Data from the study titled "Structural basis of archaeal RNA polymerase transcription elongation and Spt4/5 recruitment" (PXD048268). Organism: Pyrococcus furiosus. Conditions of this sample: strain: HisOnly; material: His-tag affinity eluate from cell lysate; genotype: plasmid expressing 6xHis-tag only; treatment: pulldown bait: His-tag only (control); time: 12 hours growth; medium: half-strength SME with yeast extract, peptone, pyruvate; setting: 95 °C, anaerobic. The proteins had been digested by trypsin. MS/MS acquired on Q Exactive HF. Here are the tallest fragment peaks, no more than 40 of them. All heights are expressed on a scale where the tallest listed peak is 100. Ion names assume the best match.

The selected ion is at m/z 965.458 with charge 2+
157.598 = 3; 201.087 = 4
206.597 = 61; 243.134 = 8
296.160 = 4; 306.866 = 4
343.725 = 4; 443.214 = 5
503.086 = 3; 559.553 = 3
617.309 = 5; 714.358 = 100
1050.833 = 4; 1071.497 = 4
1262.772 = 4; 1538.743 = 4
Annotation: 617.309 y6 | 714.358 y7 +P | 1071.497 y12 | 201.087 b2 +EA | 443.214 b4 +LE | 296.160 b3-H2O | 243.134 int(LE)
Leading candidate: EALEIM(ox)GVAGGGDPPGMNAK (90%)
Molecular formula: C80H132N22O29S2
Explained intensity: 59%
Bonds covered: 5 of 19
Source protein: 3-hydroxy-3-methylglutaryl coenzyme A reductase (PF1848, Q8TZX7)
Residues: 354-373
Measured neutral mass: 1928.901 Da